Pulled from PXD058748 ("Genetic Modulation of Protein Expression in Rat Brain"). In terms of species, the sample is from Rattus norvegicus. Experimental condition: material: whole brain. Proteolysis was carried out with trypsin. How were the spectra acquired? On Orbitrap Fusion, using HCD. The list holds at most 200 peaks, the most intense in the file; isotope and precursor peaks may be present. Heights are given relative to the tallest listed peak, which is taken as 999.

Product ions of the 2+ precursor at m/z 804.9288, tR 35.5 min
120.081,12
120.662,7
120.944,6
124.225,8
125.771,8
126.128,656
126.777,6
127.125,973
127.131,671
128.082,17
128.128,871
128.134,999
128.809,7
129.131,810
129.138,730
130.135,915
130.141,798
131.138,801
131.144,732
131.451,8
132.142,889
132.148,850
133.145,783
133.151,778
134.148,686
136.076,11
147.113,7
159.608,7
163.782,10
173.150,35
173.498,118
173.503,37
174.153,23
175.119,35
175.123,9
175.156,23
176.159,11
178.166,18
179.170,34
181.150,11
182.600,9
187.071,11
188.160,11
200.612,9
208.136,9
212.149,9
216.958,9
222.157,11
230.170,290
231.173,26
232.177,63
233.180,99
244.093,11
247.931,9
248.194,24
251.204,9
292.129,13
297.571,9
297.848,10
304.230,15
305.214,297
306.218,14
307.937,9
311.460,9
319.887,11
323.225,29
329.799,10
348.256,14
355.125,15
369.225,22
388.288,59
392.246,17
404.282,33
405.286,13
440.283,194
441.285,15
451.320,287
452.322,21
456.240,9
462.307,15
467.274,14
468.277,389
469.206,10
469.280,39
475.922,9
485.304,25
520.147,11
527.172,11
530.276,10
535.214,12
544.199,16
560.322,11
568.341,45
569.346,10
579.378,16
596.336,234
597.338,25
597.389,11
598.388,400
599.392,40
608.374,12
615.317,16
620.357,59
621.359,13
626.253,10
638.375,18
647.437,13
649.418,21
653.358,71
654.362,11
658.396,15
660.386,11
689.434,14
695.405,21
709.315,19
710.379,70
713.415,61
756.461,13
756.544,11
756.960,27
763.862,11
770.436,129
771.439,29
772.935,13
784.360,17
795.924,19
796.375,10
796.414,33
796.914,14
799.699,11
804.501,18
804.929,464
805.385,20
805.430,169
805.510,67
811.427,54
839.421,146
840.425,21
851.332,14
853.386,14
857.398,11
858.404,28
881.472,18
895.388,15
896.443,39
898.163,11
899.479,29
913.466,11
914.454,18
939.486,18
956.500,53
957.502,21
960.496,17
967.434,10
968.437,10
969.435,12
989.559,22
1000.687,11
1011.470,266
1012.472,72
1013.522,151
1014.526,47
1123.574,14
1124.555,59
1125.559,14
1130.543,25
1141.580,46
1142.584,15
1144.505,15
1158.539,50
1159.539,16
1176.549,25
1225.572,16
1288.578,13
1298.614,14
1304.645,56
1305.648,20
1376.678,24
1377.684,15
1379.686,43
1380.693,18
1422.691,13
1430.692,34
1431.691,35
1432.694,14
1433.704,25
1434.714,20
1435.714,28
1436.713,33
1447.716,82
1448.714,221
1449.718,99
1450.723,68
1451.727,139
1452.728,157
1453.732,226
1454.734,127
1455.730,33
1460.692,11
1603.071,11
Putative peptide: (tmtpro)-YQGGEGDFK(tmtpro)
Posterior probability: 99%
PTMs: a TMTpro tag on the N-terminus and a TMTpro tag on K9
Calculated monoisotopic mass: 1607.8441 Da
Explained intensity: 82%
From protein: Claudin 10 (Predicted), isoform CRA_a (Cldn10, A6HUG9)
Position in protein: 264-272
Precursor neutral mass: 1607.843 Da
Residues whose order the peaks leave open: none
Fragment annotation: 120.081 [immonium F], 126.128 [reporter], 127.125 [reporter], 127.131 [reporter], 128.128 [reporter], 128.134 [reporter], 129.131 [reporter], 129.138 [reporter], 130.135 [reporter], 130.141 [reporter], 131.138 [reporter], 131.144 [reporter], 132.142 [reporter], 132.148 [reporter], 133.145 [reporter], 133.151 [reporter], 134.148 [reporter], 136.076 [immonium Y], 187.071 [int(GE)], 244.093 [int(GGE)], 305.214 [intact tag], 306.218 [intact tag iso1], 440.283 [a1], 441.285 [a1 iso1], 451.320 [y1], 452.322 [y1 iso1], 468.277 [b1], 469.280 [b1 iso1], 568.341 [a2], 569.346 [a2 iso1], 596.336 [b2], 597.338 [b2 iso1], 598.388 [y2], 599.392 [y2 iso1], 653.358 [b3], 654.362 [b3 iso1], 695.405 [y3-H2O], 710.379 [b4], 713.415 [y3], 770.436 [y4], 771.439 [y4 iso1], 795.924 [prec-H2O++], 796.414 [prec-NH3++], 796.914 [prec-NH3++ iso1], 804.929 [prec++], 805.430 [prec++ iso1], 811.427 [a5], 839.421 [b5], 840.425 [b5 iso1], 881.472 [y5-H2O], 896.443 [b6], 899.479 [y5], 956.500 [y6], 957.502 [y6 iso1], 1011.470 [b7], 1012.472 [b7 iso1], 1013.522 [y7], 1014.526 [y7 iso1], 1123.574 [y8-H2O], 1124.555 [y8-NH3], 1125.559 [y8-NH3 iso1], 1130.543 [a8], 1141.580 [y8], 1142.584 [y8 iso1], 1158.539 [b8], 1159.539 [b8 iso1]